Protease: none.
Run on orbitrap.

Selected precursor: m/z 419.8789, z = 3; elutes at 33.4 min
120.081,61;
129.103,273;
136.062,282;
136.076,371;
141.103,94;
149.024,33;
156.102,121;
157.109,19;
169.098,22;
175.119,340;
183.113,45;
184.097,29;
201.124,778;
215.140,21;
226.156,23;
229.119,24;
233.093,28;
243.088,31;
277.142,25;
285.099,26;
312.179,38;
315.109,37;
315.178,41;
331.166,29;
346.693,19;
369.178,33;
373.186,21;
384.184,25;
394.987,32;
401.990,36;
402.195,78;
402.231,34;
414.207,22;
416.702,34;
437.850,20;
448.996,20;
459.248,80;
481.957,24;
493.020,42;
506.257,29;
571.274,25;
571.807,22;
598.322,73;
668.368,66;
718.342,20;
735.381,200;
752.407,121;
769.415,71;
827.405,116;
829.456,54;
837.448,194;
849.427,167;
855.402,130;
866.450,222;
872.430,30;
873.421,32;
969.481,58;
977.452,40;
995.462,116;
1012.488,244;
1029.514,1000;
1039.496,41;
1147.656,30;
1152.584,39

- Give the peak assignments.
  120.081: imm F
136.076: imm Y
157.109: y(1)-H2O
175.119: y(1)
201.124: a(2)
229.119: b(2)
312.179: y(2)
414.207: precursor-NH3+++
459.248: y(3)
571.274: YNHR internal
571.807: y(8)++
598.322: y(4)-NH3
735.381: y(5)-NH3
752.407: y(5)
849.427: y(6)-NH3
866.450: y(6)
1012.488: y(7)-NH3
1029.514: y(7)

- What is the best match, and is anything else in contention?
  DIYNHRFHR (prob. 99%)

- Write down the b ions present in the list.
  b2.